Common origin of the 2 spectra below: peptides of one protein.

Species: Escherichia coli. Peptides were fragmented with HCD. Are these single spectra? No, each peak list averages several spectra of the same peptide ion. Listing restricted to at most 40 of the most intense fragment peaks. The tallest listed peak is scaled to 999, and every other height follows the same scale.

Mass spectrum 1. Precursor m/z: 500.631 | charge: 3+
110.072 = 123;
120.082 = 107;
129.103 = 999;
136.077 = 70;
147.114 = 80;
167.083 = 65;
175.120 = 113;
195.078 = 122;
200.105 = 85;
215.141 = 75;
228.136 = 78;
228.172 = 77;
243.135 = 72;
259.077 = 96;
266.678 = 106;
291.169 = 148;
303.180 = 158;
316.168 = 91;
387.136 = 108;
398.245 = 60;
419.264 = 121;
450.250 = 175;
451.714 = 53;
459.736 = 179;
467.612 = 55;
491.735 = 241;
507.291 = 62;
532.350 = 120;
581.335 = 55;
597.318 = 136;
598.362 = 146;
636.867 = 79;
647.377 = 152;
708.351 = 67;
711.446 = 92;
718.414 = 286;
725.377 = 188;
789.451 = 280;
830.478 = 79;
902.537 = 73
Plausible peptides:
  VKLEQIAADIKSGK - very high
Matched peaks:
129.103: y1-H2O
147.114: y1
228.172: b2
266.678: y5^2
291.169: y3
419.264: y4
467.612: y13^3
507.291: y10-NH3^2
532.350: y5
581.335: b5-NH3
598.362: b5
636.867: y12^2
647.377: y6
711.446: b6
718.414: y7
789.451: y8
902.537: y9

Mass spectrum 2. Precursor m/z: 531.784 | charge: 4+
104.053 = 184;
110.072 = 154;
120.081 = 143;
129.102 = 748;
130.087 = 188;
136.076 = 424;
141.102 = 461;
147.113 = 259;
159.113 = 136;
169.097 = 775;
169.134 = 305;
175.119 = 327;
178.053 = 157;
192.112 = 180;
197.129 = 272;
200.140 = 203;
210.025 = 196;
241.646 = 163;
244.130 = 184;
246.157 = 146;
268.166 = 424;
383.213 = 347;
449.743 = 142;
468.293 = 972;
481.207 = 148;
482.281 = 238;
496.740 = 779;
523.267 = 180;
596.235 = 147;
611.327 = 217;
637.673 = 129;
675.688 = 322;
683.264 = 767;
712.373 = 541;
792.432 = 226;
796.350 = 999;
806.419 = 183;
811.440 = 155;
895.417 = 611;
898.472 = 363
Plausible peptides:
  VNDLRGESKNISVTEVHAR - very high
Matched peaks:
110.072: imm H
175.119: y1
192.112: y3^2
241.646: y4^2
246.157: y2
383.213: y3
449.743: y8^2
482.281: y4
611.327: y5
637.673: y17^3
675.688: y18^3
712.373: y6
811.440: y7
898.472: y8

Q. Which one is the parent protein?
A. Chaperone SurA (surA, P0ABZ6).

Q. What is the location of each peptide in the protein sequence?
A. VNDLRGESKNISVTEVHAR (270-288), VKLEQIAADIKSGK (305-318).

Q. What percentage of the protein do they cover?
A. Sequence coverage: 33/428 residues, 8%.